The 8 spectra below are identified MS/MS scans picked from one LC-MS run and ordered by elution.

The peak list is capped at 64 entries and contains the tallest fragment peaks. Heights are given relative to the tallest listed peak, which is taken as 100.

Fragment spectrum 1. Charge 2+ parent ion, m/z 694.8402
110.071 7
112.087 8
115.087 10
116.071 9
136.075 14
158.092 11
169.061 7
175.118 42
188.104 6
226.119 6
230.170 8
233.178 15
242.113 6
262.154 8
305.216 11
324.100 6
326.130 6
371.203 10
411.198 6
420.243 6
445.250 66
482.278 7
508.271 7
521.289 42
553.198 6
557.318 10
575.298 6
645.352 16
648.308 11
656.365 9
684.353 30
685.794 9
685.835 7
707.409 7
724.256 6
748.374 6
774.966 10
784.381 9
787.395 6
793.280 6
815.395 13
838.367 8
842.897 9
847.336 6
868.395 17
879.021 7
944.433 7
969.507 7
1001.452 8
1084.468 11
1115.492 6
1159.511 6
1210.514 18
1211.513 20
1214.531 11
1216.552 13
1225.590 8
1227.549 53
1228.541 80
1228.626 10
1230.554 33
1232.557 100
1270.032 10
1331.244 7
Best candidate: [TMTpro]-SEYMEGNVR - confident, 99%
Monoisotopic mass: 1387.6727 Da; Intensity explained: 33%; From protein: Aminopeptidase N (ANPEP, P15144); Position in protein: 196-204
Labelled peaks: 445.250 (y4+), 521.289 (b2+), 175.118 (y1+), 684.353 (b3+), 868.395 (y7+), 136.075 (immonium Y), 815.395 (b4+), 158.092 (y1-NH3+), 305.216 (tag ion), 371.203 (y3-NH3+), 656.365 (a3+), 1001.452 (b6+), 112.087 (immonium R-NH3), 944.433 (b5+), 685.835 (parent-H2O++), 787.395 (a4+), 553.198 (int EYME), 1115.492 (b7+)

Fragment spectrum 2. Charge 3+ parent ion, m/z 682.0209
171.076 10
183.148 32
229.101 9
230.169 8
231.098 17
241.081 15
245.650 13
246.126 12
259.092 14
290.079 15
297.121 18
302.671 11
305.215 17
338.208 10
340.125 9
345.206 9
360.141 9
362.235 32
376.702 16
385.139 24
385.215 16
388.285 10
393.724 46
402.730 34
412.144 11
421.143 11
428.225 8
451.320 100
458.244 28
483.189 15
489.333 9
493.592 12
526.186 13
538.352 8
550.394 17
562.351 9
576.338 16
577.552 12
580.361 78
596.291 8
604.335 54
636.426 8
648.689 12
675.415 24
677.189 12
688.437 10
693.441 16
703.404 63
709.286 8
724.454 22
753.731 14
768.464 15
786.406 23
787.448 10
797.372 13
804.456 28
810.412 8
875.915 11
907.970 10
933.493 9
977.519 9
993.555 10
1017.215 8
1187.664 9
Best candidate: [TMTpro]-GQNVTEEEC[Carbamidomethyl]LEK[TMTpro] - confident, 99%
Monoisotopic mass: 2043.0440 Da; Intensity explained: 37%; From protein: Glycolipid transfer protein (GLTP, Q9NZD2); Position in protein: 168-179
Labelled peaks: 451.320 (y1+), 580.361 (y2+), 703.404 (b4+), 604.335 (b3+), 362.235 (b1+), 804.456 (b5+), 305.215 (tag ion), 693.441 (y3+), 576.338 (a3+), 562.351 (y2-H2O+), 933.493 (b6+), 360.141 (int TEE)

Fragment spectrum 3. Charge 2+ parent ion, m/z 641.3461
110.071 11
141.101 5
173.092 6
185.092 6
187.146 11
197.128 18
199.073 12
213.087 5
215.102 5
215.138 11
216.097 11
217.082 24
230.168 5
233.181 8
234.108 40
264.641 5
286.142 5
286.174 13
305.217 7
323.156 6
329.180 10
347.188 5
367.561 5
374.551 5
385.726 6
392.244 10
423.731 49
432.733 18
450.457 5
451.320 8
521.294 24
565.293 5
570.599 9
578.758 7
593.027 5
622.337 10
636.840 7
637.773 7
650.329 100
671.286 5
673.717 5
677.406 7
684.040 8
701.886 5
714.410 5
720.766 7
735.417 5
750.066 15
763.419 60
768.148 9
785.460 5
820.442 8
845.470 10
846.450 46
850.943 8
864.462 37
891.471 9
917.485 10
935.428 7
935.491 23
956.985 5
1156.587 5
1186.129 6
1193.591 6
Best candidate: [TMTpro]-SEEITALTN - confident, 99%
Monoisotopic mass: 1280.6785 Da; Intensity explained: 56%; From protein: AMP deaminase 3 (AMPD3, Q01432); Position in protein: 759-767
Labelled peaks: 650.329 (b3+), 763.419 (b4+), 846.450 (b5-H2O+), 234.108 (y2+), 864.462 (b5+), 521.294 (b2+), 217.082 (y2-NH3+), 935.491 (b6+), 197.128 (int IT-H2O), 286.174 (int ITA), 216.097 (y2-H2O+), 215.138 (int IT), 329.180 (y3-H2O+), 917.485 (b6-H2O+), 622.337 (a3+), 392.244 (b1+), 173.092 (int TA), 735.417 (a4+), 347.188 (y3+)

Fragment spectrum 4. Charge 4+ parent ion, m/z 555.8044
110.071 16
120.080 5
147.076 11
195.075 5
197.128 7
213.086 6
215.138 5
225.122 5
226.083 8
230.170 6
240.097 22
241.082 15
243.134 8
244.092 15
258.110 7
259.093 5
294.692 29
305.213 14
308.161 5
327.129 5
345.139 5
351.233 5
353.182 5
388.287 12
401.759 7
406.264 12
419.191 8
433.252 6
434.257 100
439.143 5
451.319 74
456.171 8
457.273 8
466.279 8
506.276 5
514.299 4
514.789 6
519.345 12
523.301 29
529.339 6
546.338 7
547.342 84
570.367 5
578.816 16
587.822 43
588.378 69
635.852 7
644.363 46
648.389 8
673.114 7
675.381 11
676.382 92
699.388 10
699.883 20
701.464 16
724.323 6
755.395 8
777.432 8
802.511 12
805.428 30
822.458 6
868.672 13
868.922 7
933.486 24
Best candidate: [TMTpro]-ELEEQLENETLHK[TMTpro] - confident, 99%
Monoisotopic mass: 2219.1931 Da; Intensity explained: 85%; From protein: Shootin-1 (SHTN1, A0MZ66); Position in protein: 289-301
Labelled peaks: 434.257 (b1+), 676.382 (b3+), 547.342 (b2+), 451.319 (y1+), 588.378 (y2+), 644.363 (y8++), 587.822 (y7++), 805.428 (b4+), 294.692 (y2++), 523.301 (y6++), 933.486 (b5+), 240.097 (int EQ-H2O), 699.883 (y9-NH3++), 110.071 (immonium H), 578.816 (y7-H2O++), 701.464 (y3+), 241.082 (int EE-H2O), 244.092 (int EN), 305.213 (tag ion), 519.345 (a2+), 802.511 (y4+), 406.264 (a1+), 699.388 (y9-H2O++), 648.389 (a3+), 243.134 (int LE), 226.083 (int EN-H2O), 457.273 (y5-H2O++), 777.432 (a4+), 466.279 (y5++), 197.128 (int TL-H2O), 401.759 (y4++), 258.110 (int EQ), 635.852 (y8-NH3++), 514.789 (y6-NH3++), 351.233 (y3++), 215.138 (int TL), 345.139 (int NET), 570.367 (y2-H2O+), 327.129 (int NET-H2O), 259.093 (int EE), 225.122 (int LE-H2O), 514.299 (y6-H2O++)

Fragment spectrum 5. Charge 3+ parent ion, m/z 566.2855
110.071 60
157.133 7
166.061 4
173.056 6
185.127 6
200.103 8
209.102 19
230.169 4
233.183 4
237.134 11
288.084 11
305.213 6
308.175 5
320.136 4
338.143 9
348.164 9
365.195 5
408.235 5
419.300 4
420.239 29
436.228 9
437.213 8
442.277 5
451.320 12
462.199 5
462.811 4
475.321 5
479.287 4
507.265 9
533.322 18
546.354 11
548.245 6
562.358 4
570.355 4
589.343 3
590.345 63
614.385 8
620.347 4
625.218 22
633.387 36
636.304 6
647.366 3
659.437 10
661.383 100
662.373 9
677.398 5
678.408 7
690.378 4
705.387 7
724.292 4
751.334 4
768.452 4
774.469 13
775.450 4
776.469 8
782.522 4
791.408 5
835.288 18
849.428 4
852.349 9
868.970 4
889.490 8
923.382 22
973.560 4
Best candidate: [TMTpro]-DLQIDSC[Carbamidomethyl]GITDR - fairly confident, 85%; alternatively other - doubtful, 15%
Monoisotopic mass: 1695.8422 Da; Intensity explained: 33%
Labelled peaks: 661.383 (b3+), 633.387 (a3+), 420.239 (b1+), 923.382 (y8+), 533.322 (b2+), 774.469 (b4+), 889.490 (b5+), 305.213 (tag ion), 462.199 (y8++)

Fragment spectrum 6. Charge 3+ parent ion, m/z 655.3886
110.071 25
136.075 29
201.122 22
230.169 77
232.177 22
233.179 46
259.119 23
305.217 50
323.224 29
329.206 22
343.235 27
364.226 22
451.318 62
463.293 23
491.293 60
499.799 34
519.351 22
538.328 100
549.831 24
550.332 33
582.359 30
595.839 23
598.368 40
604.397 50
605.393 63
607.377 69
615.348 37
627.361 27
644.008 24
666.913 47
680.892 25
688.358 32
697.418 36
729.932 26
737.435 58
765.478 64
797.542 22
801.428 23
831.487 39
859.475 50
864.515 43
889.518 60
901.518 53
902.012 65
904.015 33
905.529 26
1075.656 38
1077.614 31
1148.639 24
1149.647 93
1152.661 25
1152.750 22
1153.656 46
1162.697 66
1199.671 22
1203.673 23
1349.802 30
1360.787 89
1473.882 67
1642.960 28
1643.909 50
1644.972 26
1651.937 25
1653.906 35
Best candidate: [TMTpro]-WIGLDLSNGK[TMTpro]PR - fairly confident, 90%
Monoisotopic mass: 1963.1500 Da; Intensity explained: 24%; From protein: T-complex protein 1 subunit alpha (TCP1, P17987); Position in protein: 485-496
Labelled peaks: 538.328 (y7++), 1360.787 (y10+), 1473.882 (y11+), 491.293 (b1+), 889.518 (b5+), 737.435 (y11++), 305.217 (tag ion), 1075.656 (y7+), 680.892 (y10++), 595.839 (y8++), 1203.673 (b8+), 463.293 (a1+)

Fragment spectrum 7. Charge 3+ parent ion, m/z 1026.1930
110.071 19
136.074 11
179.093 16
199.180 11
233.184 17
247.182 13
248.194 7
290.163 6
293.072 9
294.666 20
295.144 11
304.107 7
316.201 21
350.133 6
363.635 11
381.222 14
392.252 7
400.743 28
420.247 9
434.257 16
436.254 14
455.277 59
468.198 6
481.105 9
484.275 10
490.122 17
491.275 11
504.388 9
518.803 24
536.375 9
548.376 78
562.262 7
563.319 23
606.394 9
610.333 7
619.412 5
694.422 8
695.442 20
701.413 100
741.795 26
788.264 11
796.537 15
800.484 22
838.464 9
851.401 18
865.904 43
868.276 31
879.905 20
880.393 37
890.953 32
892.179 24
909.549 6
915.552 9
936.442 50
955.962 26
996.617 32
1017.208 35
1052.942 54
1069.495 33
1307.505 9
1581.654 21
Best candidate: [TMTpro]-EGPLVHVAC[Carbamidomethyl]C[Carbamidomethyl]C[Carbamidomethyl]GNIFSYLFPK[TMTpro] - fairly confident, 90%
Monoisotopic mass: 3075.5630 Da; Intensity explained: 30%; From protein: H(+)/Cl(-) exchange transporter 3 (CLCN3, P51790); Position in protein: 282-302
Labelled peaks: 701.413 (b4+), 548.376 (y2+), 936.442 (b14++), 518.803 (b7++), 800.484 (b5+), 695.442 (y3+), 879.905 (b13++), 110.071 (immonium H), 434.257 (b1+), 136.074 (immonium Y), 491.275 (b2+)

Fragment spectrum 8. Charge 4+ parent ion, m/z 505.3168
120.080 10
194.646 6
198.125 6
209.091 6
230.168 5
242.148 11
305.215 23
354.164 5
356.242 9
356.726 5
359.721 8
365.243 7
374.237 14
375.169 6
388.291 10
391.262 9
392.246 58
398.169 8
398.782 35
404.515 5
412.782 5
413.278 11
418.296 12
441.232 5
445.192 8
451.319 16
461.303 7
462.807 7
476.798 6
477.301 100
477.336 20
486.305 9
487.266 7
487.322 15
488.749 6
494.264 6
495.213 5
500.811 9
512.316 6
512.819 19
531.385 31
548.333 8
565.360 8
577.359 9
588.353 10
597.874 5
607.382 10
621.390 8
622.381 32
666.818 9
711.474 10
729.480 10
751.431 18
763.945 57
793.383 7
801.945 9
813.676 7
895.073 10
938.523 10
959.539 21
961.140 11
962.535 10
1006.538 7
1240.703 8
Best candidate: [TMTpro]-ILPTLEAVAALGNK[TMTpro] - fairly confident, 90%
Monoisotopic mass: 2017.2433 Da; Intensity explained: 20%; From protein: Interleukin enhancer-binding factor 2 (ILF2, Q12905); Position in protein: 128-141
Labelled peaks: 622.381 (y3+), 531.385 (b2+), 305.215 (tag ion), 451.319 (y1+), 418.296 (b1+), 729.480 (b4+), 711.474 (b4-H2O+), 500.811 (parent-H2O++++), 548.333 (y2-NH3+), 359.721 (y4-NH3++), 565.360 (y2+)

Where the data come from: The sample is from Homo sapiens. Sample details: run type: fraction series; material: spinal cord tissue; extract: high-pH reversed-phase peptide fraction; fraction: 43. Cleaved with trypsin. Acquisition details: instrument Orbitrap Astral, fragmentation HCD.